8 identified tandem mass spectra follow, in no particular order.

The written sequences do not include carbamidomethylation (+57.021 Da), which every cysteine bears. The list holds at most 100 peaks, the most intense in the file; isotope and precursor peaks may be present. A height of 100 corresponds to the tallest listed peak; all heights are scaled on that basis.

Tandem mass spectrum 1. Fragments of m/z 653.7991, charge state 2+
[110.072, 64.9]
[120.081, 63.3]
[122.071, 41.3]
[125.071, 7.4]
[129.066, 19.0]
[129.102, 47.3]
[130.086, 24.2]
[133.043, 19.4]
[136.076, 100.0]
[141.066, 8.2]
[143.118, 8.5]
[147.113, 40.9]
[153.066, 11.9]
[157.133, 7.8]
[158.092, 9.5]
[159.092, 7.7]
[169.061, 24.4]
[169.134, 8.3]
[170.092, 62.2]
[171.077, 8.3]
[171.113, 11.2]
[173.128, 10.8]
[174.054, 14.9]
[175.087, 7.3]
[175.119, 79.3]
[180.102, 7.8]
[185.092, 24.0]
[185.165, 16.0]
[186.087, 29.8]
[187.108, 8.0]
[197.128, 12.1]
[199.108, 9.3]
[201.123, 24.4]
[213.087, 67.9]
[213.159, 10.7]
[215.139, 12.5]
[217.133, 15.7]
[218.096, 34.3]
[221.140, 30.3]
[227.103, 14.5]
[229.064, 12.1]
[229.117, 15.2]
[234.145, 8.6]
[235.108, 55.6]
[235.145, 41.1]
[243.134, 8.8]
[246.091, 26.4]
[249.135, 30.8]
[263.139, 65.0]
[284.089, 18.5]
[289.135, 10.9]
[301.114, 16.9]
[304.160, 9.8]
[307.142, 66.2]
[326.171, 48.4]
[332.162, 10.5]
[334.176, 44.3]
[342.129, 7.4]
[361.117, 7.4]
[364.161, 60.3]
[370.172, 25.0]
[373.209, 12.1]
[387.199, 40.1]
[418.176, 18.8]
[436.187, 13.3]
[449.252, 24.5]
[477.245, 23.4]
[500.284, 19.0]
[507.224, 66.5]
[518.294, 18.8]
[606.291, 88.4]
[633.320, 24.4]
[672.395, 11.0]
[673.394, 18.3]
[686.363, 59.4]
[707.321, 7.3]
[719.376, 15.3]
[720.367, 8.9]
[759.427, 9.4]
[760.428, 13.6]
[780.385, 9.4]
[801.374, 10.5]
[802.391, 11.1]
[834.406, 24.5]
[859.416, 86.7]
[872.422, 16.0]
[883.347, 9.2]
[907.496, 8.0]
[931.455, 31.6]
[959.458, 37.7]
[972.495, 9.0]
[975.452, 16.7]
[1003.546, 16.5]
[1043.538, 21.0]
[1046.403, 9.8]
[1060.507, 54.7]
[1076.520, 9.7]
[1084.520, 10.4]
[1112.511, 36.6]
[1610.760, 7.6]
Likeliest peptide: NMTSADWLPDR isolated at M+1 [confident]
Bond coverage: 7 of 10
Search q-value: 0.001
Order not fixed by the main ion series: N1-M2, A5-D6, P9-D10
Ions assigned: y1-NH3 158.092, imm(W) 159.092, y1 175.119, a2 218.096, b2-NH3 229.064, b2 246.091, y3-NH3 370.172, y3 387.199, y4 500.284, y5 686.363, y7 872.422, y8 959.458, y9 1060.507

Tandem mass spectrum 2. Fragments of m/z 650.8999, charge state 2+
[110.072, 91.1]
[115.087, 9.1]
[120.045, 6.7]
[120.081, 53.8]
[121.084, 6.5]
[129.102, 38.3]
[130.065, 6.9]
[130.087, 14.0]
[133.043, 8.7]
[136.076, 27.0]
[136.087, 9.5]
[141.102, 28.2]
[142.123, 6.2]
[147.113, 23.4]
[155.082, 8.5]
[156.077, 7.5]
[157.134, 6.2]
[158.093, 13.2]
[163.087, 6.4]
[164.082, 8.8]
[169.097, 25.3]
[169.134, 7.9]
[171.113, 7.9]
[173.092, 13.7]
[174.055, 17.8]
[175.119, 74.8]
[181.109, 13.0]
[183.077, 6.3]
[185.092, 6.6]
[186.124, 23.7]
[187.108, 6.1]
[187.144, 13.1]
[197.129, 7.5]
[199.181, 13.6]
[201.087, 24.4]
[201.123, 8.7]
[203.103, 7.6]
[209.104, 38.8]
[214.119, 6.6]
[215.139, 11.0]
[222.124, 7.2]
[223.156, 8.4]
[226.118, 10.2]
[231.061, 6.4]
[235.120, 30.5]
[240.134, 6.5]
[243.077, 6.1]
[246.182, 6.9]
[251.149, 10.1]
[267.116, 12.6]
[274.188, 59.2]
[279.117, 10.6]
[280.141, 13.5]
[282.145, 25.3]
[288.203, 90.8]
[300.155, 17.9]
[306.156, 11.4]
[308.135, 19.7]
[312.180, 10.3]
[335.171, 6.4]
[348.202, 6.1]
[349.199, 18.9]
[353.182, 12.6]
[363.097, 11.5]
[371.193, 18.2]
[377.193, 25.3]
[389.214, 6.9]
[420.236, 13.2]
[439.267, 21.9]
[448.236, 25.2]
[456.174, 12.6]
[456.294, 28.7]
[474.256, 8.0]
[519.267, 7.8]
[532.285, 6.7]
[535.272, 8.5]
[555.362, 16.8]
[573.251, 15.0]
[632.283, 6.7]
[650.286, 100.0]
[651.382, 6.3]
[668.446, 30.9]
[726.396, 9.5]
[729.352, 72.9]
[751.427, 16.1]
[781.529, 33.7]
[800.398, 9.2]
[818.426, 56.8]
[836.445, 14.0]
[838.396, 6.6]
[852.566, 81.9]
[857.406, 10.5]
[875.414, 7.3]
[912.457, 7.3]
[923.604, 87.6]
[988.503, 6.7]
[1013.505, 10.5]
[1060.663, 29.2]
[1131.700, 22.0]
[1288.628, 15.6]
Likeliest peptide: APAHAALLVPALR isolated at M+1 [confident]
Bond coverage: 10 of 12
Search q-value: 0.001
Order not fixed by the main ion series: A1-P2, P10-A11
Ions assigned: imm(H) 110.072, a2 141.102, y1-NH3 158.093, b2 169.097, y1 175.119, b3-H2O 222.124, b3 240.134, internal AHA 280.141, y2 288.203, internal PAH 306.156, a4 349.199, b4 377.193, y4-NH3 439.267, y4 456.294, b6 519.267, y5 555.362, y6 668.446, y7 781.529, y8 852.566, y9 923.604, y10 1060.663, y11 1131.700

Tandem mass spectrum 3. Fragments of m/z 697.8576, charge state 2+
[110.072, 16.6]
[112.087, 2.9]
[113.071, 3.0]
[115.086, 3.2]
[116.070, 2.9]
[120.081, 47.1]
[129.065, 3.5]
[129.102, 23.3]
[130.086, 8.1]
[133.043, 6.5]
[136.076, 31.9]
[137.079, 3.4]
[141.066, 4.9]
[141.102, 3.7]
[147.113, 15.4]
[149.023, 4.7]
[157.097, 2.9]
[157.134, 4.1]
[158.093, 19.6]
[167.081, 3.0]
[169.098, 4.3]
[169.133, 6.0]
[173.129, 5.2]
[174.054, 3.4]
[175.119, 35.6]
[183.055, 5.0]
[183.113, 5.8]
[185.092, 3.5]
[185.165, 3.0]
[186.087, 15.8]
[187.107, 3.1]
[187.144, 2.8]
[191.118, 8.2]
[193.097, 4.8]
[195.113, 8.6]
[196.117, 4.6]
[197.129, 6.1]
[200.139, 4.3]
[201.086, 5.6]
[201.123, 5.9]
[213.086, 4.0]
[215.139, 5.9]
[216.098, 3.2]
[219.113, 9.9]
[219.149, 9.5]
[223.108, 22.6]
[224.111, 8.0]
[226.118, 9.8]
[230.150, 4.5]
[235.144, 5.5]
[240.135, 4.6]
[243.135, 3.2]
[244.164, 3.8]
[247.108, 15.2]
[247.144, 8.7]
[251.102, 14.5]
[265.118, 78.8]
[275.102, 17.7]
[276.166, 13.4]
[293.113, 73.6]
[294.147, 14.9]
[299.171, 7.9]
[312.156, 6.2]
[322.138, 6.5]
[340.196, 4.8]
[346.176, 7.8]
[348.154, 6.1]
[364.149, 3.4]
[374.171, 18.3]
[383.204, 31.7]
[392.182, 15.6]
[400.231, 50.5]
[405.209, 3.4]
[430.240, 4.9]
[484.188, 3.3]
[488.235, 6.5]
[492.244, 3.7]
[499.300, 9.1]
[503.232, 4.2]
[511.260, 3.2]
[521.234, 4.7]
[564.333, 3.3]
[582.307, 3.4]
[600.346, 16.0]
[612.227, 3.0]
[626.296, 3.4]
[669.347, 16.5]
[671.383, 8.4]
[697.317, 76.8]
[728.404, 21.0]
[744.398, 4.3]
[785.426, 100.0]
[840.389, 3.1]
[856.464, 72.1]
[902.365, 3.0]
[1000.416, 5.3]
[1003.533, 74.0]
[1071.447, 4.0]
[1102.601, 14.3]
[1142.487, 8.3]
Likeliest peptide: EYVFAGGATVPQR [confident]
Bond coverage: 10 of 12
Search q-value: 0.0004
Termini: one end was not made by the enzyme
Order not fixed by the main ion series: E1-Y2, P11-Q12
Ions assigned: imm(R-NH3) 112.087, imm(F) 120.081, internal AG 129.065, imm(Y) 136.076, imm(Y) isotope 137.079, y1-NH3 158.093, internal VP-CO 169.133, internal TV-CO 173.129, y1 175.119, internal TV-H2O 183.113, internal AGG 186.087, internal FA-CO 191.118, internal VP 197.129, internal TV 201.123, internal FA 219.113, internal VF-CO 219.149, internal PQ 226.118, internal VF 247.144, a2 265.118, b2-H2O 275.102, b2 293.113, b3-H2O 374.171, y3-NH3 383.204, b3 392.182, y3 400.231, y4 499.300, b4-H2O 521.234, y5 600.346, y6 671.383, y7 728.404, y8 785.426, y9 856.464, y10 1003.533, y11 1102.601

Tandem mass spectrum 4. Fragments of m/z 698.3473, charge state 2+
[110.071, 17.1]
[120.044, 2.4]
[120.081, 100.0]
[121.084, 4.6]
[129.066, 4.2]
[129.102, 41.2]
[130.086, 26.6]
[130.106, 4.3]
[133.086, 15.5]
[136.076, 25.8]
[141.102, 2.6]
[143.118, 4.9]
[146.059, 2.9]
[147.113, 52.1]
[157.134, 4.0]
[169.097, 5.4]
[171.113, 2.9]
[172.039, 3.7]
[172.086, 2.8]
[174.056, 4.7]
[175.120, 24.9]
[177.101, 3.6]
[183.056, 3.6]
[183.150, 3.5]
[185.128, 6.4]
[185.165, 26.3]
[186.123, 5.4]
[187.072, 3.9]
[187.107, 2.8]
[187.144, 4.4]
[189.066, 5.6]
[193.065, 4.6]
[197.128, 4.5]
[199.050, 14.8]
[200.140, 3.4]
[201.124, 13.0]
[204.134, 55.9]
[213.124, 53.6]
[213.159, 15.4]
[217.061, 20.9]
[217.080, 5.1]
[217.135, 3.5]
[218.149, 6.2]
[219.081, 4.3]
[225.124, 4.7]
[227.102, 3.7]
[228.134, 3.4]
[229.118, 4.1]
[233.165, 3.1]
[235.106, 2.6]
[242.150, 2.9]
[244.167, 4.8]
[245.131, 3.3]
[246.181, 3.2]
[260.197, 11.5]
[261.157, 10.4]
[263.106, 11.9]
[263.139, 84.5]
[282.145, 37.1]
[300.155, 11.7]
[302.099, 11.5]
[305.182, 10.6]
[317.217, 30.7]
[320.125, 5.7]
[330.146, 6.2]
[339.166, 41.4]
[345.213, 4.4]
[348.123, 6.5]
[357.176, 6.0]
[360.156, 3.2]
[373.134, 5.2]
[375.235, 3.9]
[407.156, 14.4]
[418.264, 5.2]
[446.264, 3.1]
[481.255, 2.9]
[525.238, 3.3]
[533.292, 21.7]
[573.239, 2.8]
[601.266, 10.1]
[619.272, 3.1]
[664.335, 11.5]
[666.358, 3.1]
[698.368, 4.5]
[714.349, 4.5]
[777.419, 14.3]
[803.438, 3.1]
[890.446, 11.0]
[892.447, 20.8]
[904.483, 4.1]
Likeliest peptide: (fo)-LASGFDLMSEIGK [probable]
Bond coverage: 11 of 12
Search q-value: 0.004
Order not fixed by the main ion series: L1-A2
Ions assigned: imm(F) 120.081, imm(F) isotope 121.084, y1-H2O 129.102, y1-NH3 130.086, y1-H2O isotope 130.106, internal IG-CO 143.118, y1 147.113, internal IG 171.113, a2 185.128, y2-H2O 186.123, y2-NH3 187.107, internal DL-CO 201.124, y2 204.134, b2 213.124, internal SE 217.080, internal LM-CO 217.135, internal MS 219.081, internal DL 229.118, internal LM 245.131, b3-H2O 282.145, b3 300.155, y3 317.217, internal GFD 320.125, b4-H2O 339.166, internal MSE 348.123, b4 357.176, internal DLM 360.156, internal SGFD 407.156, y4 446.264, y5 533.292, b6-H2O 601.266, b6 619.272, y6 664.335, b7-H2O 714.349, y7 777.419, y8 892.447

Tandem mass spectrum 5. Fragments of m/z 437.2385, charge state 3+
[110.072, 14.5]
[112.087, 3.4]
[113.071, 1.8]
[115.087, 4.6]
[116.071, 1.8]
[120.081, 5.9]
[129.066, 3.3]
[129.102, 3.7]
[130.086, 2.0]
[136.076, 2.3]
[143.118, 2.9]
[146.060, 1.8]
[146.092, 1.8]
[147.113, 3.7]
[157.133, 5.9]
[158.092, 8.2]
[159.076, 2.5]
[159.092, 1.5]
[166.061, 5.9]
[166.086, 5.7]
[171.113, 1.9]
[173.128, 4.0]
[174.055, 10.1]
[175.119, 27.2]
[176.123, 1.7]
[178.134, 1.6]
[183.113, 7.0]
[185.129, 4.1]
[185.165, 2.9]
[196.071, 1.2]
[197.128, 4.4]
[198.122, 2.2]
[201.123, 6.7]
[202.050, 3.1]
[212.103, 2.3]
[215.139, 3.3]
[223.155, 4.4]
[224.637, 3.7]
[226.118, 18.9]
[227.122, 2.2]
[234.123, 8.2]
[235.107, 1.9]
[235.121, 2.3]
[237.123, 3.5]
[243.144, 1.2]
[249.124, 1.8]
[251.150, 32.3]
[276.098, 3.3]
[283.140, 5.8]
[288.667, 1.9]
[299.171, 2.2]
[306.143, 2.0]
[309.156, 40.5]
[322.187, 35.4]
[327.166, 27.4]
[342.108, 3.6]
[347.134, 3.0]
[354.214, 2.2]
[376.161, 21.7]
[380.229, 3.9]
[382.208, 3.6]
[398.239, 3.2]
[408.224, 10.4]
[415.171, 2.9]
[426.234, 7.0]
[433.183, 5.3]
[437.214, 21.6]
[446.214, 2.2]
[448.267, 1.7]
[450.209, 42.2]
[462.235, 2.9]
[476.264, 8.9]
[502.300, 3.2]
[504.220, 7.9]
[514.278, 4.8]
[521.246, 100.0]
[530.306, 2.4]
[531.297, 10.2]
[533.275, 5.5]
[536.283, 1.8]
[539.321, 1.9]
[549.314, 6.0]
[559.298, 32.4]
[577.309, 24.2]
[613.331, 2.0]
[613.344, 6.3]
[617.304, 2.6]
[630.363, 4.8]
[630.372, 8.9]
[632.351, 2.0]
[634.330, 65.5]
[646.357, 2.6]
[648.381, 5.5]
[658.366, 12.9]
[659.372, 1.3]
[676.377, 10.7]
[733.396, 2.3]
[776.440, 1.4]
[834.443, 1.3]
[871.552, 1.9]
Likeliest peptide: LHPQTVIAGW(diox)R [probable]
Bond coverage: 7 of 10
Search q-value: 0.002
Protein match: T-complex protein 1 subunit beta (LOC118263692, A0A9R0CWS6)
Order not fixed by the main ion series: L1-H2, P3-Q4, G9-W10
Ions assigned: imm(H) 110.072, imm(R-NH3) 112.087, internal AG 129.066, internal IA-CO 157.133, y1-NH3 158.092, imm(W) 159.092, internal TV-CO 173.128, y1 175.119, y1 isotope 176.123, internal TV-H2O 183.113, internal IA 185.129, internal PQ-CO 198.122, internal TV 201.123, a2 223.155, internal PQ 226.118, internal PQ isotope 227.122, internal HP 235.121, b2 251.150, internal GW(diox) 276.098, y5-NH3 2+ 309.156, internal PQT 327.166, internal AGW(diox) 347.134, y2-NH3 376.161, internal PQTV 426.234, y3-NH3 433.183, a4 448.267, y3 450.209, b4 476.264, y4-NH3 504.220, y4 521.246, internal PQTVI 539.321, a5 549.314, b5-H2O 559.298, b5 577.309, y5-NH3 617.304, y5 634.330, a6 648.381, b6-H2O 658.366, b6-H2O isotope 659.372, b6 676.377, y6 733.396, y7 834.443

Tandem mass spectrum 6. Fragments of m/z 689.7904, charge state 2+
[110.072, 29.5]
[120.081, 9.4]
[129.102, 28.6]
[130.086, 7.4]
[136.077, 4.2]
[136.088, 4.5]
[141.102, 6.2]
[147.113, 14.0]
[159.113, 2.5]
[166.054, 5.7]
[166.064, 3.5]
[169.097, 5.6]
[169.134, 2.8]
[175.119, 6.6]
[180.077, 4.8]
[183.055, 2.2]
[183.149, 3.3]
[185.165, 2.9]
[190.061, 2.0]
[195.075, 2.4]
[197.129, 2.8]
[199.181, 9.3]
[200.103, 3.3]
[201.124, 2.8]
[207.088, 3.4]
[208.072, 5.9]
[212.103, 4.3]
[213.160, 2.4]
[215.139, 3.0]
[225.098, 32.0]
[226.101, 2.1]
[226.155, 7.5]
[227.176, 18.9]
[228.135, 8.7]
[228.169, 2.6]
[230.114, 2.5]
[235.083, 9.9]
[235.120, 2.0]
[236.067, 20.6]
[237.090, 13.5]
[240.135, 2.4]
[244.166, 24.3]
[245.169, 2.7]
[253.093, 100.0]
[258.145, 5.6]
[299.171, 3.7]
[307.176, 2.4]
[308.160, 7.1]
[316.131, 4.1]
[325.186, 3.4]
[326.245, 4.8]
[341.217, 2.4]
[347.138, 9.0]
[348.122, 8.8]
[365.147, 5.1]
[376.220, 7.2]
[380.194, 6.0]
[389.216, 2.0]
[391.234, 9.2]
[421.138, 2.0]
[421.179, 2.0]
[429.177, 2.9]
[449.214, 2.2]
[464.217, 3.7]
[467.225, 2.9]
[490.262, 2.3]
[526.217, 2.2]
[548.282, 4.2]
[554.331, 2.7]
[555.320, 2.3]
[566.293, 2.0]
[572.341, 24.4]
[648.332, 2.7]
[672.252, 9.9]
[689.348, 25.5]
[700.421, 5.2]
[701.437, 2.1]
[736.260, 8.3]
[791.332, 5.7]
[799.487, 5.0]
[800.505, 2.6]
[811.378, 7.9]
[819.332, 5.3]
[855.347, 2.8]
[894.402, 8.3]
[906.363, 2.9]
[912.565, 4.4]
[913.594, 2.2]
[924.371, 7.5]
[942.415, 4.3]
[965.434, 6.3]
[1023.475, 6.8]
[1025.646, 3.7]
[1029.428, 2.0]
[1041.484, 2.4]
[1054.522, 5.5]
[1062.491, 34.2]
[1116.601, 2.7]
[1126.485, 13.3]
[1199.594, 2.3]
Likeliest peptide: DHPAM(ox)SW(diox)DFPK [probable]
Bond coverage: 6 of 10
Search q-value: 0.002
Order not fixed by the main ion series: D1-H2, M5-D8
Ions assigned: imm(H) 110.072, imm(F) 120.081, y1-H2O 129.102, y1-NH3 130.086, y1 147.113, a2 225.098, a2 isotope 226.101, y2-H2O 226.155, b2-H2O 235.083, y2 244.166, y2 isotope 245.169, b2 253.093, internal PAM(ox) 316.131, y3 391.234, internal SW(diox)D 421.138, b4 421.179, internal PAM(ox)SW(diox)D 736.260, y7-CH4SO 894.402, y8-CH4SO 965.434, y8 1029.428, y9-CH4SO 1062.491, y9 1126.485

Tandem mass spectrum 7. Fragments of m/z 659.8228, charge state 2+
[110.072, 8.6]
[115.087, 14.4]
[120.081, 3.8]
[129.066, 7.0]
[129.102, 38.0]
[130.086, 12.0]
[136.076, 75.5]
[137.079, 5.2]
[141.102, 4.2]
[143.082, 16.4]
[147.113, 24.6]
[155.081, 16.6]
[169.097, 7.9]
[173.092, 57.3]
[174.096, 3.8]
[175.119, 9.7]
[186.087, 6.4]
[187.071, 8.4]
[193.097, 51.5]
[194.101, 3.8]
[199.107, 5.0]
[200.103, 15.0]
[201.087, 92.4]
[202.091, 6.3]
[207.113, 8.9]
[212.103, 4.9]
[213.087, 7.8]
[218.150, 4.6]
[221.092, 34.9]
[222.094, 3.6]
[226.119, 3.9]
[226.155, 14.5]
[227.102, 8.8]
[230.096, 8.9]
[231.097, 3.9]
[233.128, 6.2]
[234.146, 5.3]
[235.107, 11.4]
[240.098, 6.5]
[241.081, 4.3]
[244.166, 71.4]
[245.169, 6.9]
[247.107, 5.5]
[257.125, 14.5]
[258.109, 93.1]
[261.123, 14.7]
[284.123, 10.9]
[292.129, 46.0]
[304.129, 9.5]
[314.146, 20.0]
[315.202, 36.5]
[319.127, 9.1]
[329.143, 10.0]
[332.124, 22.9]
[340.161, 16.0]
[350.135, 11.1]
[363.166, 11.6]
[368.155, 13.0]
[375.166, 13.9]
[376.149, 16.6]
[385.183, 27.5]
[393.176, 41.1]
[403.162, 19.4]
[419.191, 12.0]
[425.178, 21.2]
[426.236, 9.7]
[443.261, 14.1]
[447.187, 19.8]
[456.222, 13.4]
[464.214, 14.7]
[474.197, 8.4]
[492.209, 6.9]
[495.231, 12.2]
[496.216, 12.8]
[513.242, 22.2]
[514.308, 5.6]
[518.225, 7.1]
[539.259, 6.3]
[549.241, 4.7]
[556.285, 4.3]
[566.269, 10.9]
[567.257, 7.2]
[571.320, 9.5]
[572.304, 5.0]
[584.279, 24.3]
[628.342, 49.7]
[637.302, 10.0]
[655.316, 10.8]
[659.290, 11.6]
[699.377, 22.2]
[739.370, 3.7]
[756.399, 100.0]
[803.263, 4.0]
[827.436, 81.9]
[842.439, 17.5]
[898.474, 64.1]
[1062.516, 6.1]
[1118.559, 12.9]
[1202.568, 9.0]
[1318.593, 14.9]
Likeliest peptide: AEGYAAGAGGAQAPK [confident]
Bond coverage: 12 of 14
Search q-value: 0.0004
Termini: one end was not made by the enzyme
Order not fixed by the main ion series: A1-E2, G10-A11
Ions assigned: internal AA-CO 115.087, internal AG 129.066, y1-H2O 129.102, y1-NH3 130.086, imm(Y) 136.076, imm(Y) isotope 137.079, internal AP-CO 141.102, internal AA 143.082, y1 147.113, internal AP 169.097, a2 173.092, a2 isotope 174.096, internal GAG 186.087, internal EG 187.071, internal GY-CO 193.097, internal GY-CO isotope 194.101, internal AQ 200.103, b2 201.087, b2 isotope 202.091, internal YA-CO 207.113, internal GY 221.092, internal GY isotope 222.094, y2-H2O 226.155, internal YA 235.107, b3-H2O 240.098, y2 244.166, y2 isotope 245.169, internal GAQ 257.125, b3 258.109, internal GYA 292.129, internal GGAQ 314.146, y3 315.202, internal EGY-H2O 332.124, internal EGY 350.135, internal GYAA 363.166, b4-H2O 403.162, y4-NH3 426.236, y4 443.261, a5 464.214, b5-H2O 474.197, b5 492.209, y6 571.320, y7 628.342, y8 699.377, y9-NH3 739.370, y9 756.399, y10 827.436, y11 898.474, y13 1118.559

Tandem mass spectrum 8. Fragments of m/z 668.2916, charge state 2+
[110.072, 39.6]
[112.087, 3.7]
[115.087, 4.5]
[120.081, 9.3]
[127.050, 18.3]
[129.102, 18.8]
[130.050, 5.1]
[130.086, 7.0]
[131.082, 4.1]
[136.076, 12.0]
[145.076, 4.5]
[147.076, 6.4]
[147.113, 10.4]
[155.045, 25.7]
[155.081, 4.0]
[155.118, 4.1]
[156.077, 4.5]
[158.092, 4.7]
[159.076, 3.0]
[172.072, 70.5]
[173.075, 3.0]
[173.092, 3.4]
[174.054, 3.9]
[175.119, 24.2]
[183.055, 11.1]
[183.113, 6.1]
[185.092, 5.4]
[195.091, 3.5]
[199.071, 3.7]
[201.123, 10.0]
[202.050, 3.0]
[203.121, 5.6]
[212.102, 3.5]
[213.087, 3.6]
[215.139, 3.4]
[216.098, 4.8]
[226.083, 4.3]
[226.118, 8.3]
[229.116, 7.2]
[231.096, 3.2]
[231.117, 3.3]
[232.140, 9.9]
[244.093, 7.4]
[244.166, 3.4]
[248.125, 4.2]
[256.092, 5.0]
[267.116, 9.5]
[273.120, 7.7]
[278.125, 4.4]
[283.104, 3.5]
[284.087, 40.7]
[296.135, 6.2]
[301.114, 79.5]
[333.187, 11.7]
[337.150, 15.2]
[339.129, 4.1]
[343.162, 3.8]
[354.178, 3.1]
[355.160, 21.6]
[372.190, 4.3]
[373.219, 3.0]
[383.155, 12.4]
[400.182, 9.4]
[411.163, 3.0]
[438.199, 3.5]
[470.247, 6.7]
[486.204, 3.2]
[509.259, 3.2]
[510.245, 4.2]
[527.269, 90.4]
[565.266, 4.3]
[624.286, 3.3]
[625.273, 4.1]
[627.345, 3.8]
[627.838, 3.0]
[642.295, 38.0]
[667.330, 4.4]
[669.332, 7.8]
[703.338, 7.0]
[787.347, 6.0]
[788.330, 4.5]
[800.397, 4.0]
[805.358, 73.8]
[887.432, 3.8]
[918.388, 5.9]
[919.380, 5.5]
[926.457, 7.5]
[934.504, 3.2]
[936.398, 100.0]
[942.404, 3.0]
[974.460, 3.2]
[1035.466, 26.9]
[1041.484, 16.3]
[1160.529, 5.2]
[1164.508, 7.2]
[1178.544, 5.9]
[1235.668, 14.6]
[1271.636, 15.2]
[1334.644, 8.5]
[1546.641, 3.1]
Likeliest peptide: GNEVMYN(deam)GHTGR [confident]
Bond coverage: 10 of 11
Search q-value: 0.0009
Order not fixed by the main ion series: G1-N2
Ions assigned: imm(H) 110.072, imm(R-NH3) 112.087, internal TG-CO 131.082, imm(Y) 136.076, b2-NH3 155.045, y1-NH3 158.092, internal TG 159.076, b2 172.072, b2 isotope 173.075, y1 175.119, internal EV-CO 201.123, internal VM-CO 203.121, internal NE-CO 216.098, internal NE-H2O 226.083, internal EV 229.116, internal VM 231.117, y2 232.140, internal NE 244.093, a3 273.120, internal GHT-H2O 278.125, b3-H2O 283.104, b3-NH3 284.087, internal GHT 296.135, b3 301.114, y3 333.187, internal NEV 343.162, a4 372.190, b4-NH3 383.155, b4 400.182, internal N(deam)GHT 411.163, y4 470.247, y5-H2O 509.259, y5-NH3 510.245, y5 527.269, y6-H2O 624.286, y6-NH3 625.273, y6 642.295, y7-H2O 787.347, y7-NH3 788.330, y7 805.358, y8-H2O 918.388, y8-NH3 919.380, y8 936.398, y9 1035.466, y10 1164.508

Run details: Organisms in this study: Spodoptera frugiperda and Trichoplusia ni. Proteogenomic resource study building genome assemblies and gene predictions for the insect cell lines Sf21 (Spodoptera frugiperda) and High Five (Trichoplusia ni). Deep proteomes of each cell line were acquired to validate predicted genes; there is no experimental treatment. Digest: trypsin. Fragments with a clear isotope pattern were recalculated as singly charged ions.